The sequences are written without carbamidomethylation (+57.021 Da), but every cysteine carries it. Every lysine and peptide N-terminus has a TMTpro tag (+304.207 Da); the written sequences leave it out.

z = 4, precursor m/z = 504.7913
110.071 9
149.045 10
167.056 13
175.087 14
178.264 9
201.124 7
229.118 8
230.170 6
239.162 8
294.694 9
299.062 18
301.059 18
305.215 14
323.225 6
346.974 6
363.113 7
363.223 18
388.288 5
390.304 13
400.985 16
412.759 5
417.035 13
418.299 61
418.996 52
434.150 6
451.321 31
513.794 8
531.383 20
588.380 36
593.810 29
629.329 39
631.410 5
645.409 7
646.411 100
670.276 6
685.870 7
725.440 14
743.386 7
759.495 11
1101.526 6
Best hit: ILDIACW(+15.99)VHHK, strong, 90%
Elemental formula: C80[13C]14H148N20[15N]4O22S
Intensity explained: 68%
Taxon: Mus musculus
Precursor neutral mass: 2015.136 Da
Order not shown by the fragments: none
Peak annotations: imm(H) at 110.071 | int(LD-CO) at 201.124 | int(LD) at 229.118 | y2++ at 294.694 | whole tag at 305.215 | int(CW(+15.99)) at 363.113 | y3++ at 363.223 | a1 at 390.304 | y4++ at 412.759 | b1 at 418.299 | int(ACW(+15.99)) at 434.150 | y1 at 451.321 | y5++ at 513.794 | b2 at 531.383 | y2 at 588.380 | y6++ at 593.810 | y7++ at 629.329 | b3 at 646.411 | y8++ at 685.870 | y3 at 725.440 | y9++ at 743.386 | b4 at 759.495

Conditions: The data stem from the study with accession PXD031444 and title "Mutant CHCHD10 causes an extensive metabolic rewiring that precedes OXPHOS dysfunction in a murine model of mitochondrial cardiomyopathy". This one is from Mus musculus. Experimental condition: material: heart. Cleavage enzyme: trypsin. Instrument used: Orbitrap Fusion Lumos. Fragmentation used: HCD.